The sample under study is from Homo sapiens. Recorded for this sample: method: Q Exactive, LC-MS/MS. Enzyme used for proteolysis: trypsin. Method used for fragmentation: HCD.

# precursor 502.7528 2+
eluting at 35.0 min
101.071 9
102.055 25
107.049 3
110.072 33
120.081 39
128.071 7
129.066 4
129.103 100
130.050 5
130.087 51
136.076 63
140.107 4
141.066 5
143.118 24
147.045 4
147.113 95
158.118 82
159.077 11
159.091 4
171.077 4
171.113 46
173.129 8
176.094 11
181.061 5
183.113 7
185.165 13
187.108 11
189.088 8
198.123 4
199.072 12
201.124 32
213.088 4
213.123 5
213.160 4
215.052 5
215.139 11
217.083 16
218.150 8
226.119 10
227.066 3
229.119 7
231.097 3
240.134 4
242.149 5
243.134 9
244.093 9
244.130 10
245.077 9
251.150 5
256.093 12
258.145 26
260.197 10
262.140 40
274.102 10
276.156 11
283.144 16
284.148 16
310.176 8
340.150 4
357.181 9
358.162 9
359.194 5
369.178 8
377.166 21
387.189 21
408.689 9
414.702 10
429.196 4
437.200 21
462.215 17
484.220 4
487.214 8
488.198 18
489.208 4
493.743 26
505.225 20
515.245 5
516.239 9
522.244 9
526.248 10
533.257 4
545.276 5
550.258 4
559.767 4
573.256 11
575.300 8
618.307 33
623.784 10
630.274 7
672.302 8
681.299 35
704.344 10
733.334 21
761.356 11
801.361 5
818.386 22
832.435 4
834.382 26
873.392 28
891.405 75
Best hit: IGTDIQDN(deam)K
Assignment confidence: 0.90
PTMs: deamidation on N8
Molecular formula: C41H69N11O18
Monoisotopic mass: 1003.4822 Da
Annotated peaks: 101.071 imm(Q), 129.103 y1-H2O, 130.087 y1-NH3, 143.118 a2, 147.113 y1, 171.113 b2, 244.130 y2-H2O, 256.093 int GTD-H2O, 262.140 y2, 274.102 int GTD, 358.162 y6-H2O++, 359.194 a4, 369.178 b4-H2O, 377.166 y3, 387.189 b4, 408.689 y7-H2O++, 437.200 y8-H2O++, 487.214 y4-H2O, 488.198 y4-NH3, 493.743 precursor-H2O++, 505.225 y4, 618.307 y5, 733.334 y6, 834.382 y7, 873.392 y8-H2O, 891.405 y8